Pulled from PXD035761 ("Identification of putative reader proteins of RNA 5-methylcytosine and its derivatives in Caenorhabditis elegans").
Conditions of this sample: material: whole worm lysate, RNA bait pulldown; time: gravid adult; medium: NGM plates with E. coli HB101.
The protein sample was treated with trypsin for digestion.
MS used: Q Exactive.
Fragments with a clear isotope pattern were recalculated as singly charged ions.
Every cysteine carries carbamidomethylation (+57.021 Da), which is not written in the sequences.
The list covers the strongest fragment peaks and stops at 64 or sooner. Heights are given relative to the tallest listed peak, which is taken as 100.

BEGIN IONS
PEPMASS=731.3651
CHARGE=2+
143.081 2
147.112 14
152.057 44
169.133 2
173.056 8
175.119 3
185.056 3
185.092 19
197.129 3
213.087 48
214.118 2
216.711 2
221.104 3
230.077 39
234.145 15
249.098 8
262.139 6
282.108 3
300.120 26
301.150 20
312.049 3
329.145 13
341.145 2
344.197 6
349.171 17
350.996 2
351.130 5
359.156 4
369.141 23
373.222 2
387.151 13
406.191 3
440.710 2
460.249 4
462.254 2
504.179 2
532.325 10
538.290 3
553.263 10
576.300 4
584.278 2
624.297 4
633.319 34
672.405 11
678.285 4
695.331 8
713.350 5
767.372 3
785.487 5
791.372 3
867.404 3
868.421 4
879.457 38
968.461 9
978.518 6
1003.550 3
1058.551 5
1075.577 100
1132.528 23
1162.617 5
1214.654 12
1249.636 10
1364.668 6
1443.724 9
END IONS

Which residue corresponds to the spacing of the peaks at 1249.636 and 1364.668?
The gap amounts to 115.032; the matching residue is aspartate (D) at residue mass 115.027.

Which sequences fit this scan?
- PDSSPVFVGNISDK	0.99

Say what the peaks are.
147.112,y1
262.139,y2
349.171,y3
462.254,y4
576.300,y5
633.319,y6
879.457,y8
978.518,y9
1075.577,y10
538.290,y10(2+)
1162.617,y11
1249.636,y12
1364.668,y13
213.087,b2
300.120,b3
387.151,b4
1058.551,y10-NH3
282.108,b3-H2O
369.141,b4-H2O
868.421,b9-H2O
185.092,a2
359.156,a4
169.133,internal-PV-CO
197.129,internal-PV
344.197,internal-PVF

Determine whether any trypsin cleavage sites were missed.
Missed sites: 0.

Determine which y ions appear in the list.
y1, y2, y3, y4, y5, y6, y8, y9, y10, y11, y12 and y13.

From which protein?
RRM domain-containing protein (rbm-25, H2L2D0), residues 44 to 57.

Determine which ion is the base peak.
m/z 1075.577 is labelled y10, which refers to the last 10 residues (PVFVGNISDK), charge 1+.